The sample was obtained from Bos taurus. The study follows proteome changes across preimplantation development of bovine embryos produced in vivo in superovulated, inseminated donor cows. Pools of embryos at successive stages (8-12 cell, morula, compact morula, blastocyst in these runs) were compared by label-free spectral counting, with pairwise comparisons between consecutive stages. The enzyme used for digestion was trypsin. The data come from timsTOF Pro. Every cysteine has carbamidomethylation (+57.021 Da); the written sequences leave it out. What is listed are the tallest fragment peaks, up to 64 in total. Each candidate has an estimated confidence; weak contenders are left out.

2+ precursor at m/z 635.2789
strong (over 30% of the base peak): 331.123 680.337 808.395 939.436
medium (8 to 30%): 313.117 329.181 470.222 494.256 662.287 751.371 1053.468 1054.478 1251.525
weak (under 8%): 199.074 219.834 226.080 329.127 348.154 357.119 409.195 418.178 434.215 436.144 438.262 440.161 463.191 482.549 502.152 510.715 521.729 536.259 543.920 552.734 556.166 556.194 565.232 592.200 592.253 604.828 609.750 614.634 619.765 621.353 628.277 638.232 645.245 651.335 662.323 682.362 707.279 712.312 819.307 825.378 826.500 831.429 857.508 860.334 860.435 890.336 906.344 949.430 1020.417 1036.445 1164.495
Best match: DTNMGAWFEAK
ID confidence: 99%
Elemental formula: C56H80N14O18S
Calculated monoisotopic mass: 1268.5496 Da
Precursor mass error: -5.0 ppm
Explained intensity: 60%
Bonds covered: 6 of 10
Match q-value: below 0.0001
Organism: Bos taurus
Neutral mass: 1268.543 Da
Order not shown by the fragments: D1-T2, F8-K11
Ions assigned: y4 = 494.256 | y5 +W = 680.337 | y6 +A = 751.371 | y7 +G = 808.395 | y8 +M = 939.436 | y8^2+ = 470.222 | y9 +N = 1053.468 | b3 +DTN = 331.123 | y3-H2O = 329.181 | y5-H2O = 662.323 | y9-NH3 = 1036.445 | b2-H2O = 199.074 | b3-H2O = 313.117 | b5-NH3 = 502.152 | b8-NH3 = 906.344 | int. FEA = 348.154